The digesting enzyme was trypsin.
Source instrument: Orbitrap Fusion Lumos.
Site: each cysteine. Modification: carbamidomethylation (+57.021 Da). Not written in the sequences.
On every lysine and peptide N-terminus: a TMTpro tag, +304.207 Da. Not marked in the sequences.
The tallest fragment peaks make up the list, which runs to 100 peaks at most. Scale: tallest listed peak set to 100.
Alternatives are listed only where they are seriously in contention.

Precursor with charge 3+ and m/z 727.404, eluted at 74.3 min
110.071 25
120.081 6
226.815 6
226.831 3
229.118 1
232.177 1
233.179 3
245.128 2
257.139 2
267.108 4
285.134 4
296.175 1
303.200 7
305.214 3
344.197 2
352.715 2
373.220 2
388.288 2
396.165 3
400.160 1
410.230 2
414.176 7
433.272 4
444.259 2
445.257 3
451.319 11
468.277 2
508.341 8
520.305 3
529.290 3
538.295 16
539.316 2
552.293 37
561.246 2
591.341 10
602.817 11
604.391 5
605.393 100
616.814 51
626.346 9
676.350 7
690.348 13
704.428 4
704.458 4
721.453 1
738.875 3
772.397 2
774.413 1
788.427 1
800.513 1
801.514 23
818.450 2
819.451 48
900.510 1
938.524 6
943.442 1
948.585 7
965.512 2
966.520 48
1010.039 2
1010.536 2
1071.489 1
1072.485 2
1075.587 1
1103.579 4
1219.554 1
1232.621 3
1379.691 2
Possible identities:
#1 QSALDFHEFPVPGK, 0.99
PTMs: only the fixed ones; Elemental formula: C89[13C]14H156N20[15N]4O27; Calculated mass: 2179.1923 Da; Bonds covered: 13 of 13; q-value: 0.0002; Precursor neutral mass: 2179.190 Da; Order not shown by the fragments: none
Assigned peaks:
y1 451.319
y2 508.341
y3 605.393
y3^2 303.200
y4 704.458
y5 801.514
y6 948.585
y7^2 539.316
b1 433.272
b2 520.305
b3 591.341
b4 704.428
b5 819.451
b6 966.520
b7 1103.579
b7^2 552.293
b8 1232.621
b8^2 616.814
b9 1379.691
b9^2 690.348
b10^2 738.875
a6 938.524
a7 1075.587
internal-LD 229.118
internal-FP 245.128
internal-FH-CO 257.139
internal-HE 267.108
internal-FH 285.134
internal-FPV 344.197
internal-FHE-H2O 396.165
internal-DFH 400.160
internal-FHE 414.176
internal-FHEF 561.246
imm(H) 110.071
imm(F) 120.081
cleaved tag 305.214